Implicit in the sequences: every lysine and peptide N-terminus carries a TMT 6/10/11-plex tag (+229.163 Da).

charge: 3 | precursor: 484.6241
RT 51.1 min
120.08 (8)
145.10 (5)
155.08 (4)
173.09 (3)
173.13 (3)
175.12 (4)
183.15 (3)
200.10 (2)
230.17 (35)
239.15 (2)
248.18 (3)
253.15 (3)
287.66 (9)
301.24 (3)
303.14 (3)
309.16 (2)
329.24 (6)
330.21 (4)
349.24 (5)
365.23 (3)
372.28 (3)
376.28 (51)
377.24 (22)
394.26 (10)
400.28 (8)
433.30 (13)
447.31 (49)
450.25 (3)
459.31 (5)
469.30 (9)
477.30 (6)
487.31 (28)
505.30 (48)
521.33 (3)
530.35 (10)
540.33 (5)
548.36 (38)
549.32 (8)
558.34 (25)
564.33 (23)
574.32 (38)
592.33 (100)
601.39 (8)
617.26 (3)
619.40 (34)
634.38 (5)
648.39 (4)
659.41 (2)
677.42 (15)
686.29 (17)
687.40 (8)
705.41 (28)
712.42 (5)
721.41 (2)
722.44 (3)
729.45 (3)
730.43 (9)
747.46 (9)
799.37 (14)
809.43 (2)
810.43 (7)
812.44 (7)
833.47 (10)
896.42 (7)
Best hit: FQSIQATAK (0.99)
Modifications: only the fixed ones
Monoisotopic mass: 1450.8550 Da
Precursor error: -3.1 ppm
Intensity explained: 70%
From protein: Muscle-specific protein 300 kDa (Msp300, M9MRD1)
Position in protein: 4478-4486
Species: Drosophila melanogaster
Observed mass: 1450.850 Da
Residues the ladder does not order: none
Peak labels:
y1	376.28
y2	447.31
y3	548.36
y4	619.40
y5	747.46
b1	377.24
b2	505.30
b3	592.33
b4	705.41
b5	833.47
y3-H2O	530.35
y4-H2O	601.39
y5-H2O	729.45
y5-NH3	730.43
y5-H2O(2+)	365.23
b3-H2O	574.32
b4-H2O	687.40
a1	349.24
a2	477.30
a3	564.33
a4	677.42
int AT-CO	145.10
int AT-H2O	155.08
int AT	173.09
int QA	200.10
imm(F)	120.08
intact tag	230.17

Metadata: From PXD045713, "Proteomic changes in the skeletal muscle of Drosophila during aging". This sample is of Drosophila melanogaster origin. Sample conditions: run type: fraction series; strain: w1118; material: thorax (skeletal muscle), male; mixed conditions: age 1 week and 8 weeks; fraction: 6. The protease here was trypsin. Instrument: Orbitrap Fusion, HCD.